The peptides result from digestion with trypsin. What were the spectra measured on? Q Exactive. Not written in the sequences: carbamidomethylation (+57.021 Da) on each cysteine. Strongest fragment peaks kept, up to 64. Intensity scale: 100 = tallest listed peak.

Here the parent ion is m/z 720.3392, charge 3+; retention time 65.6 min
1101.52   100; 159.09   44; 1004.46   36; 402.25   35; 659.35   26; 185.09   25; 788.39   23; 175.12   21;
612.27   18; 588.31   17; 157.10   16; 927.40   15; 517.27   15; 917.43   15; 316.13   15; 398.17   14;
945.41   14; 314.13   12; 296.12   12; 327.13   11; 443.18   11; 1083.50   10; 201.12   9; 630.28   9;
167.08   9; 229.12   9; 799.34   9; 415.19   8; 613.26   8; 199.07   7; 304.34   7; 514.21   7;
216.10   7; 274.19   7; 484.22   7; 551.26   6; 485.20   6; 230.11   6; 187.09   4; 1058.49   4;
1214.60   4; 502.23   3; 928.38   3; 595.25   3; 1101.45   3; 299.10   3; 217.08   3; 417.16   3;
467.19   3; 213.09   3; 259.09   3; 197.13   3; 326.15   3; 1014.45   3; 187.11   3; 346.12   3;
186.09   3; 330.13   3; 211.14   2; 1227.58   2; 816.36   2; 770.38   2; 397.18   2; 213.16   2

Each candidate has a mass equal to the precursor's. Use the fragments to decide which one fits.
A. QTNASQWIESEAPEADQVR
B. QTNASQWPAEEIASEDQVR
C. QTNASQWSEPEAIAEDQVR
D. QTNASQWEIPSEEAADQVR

D (QTNASQWEIPSEEAADQVR). Matched b and y ions per candidate: 13 for A, 9 for B, 9 for C and 19 for D.

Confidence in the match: very high
Ion assignments: {"157.10": "int PS-CO", "159.09": "W immonium", "167.08": "int PS-H2O", "175.12": "y1+", "185.09": "int PS", "186.09": "int NA", "199.07": "int SE-H2O", "211.14": "int IP", "213.09": "b2-NH3+", "216.10": "int TN", "217.08": "int SE", "230.11": "b2+", "259.09": "int EE", "274.19": "y2+", "296.12": "int PSE-H2O", "314.13": "int PSE", "316.13": "int WE", "326.15": "b3-H2O+", "327.13": "b3-NH3+", "330.13": "int EEA", "346.12": "int SEE", "397.18": "b4-H2O+", "398.17": "b4-NH3+", "402.25": "y3+", "415.19": "b4+", "417.16": "int SEEA", "443.18": "int PSEE", "484.22": "b5-H2O+", "485.20": "b5-NH3+", "502.23": "b5+", "514.21": "int PSEEA", "517.27": "y4+", "551.26": "y10++", "588.31": "y5+", "612.27": "b6-H2O+", "613.26": "b6-NH3+", "630.28": "b6+", "659.35": "y6+", "770.38": "y7-H2O+", "788.39": "y7+", "799.34": "b7-NH3+", "816.36": "b7+", "917.43": "y8+", "927.40": "b8-H2O+", "928.38": "b8-NH3+", "945.41": "b8+", "1004.46": "y9+", "1058.49": "b9+", "1083.50": "y10-H2O+", "1101.52": "y10+", "1214.60": "y11+"}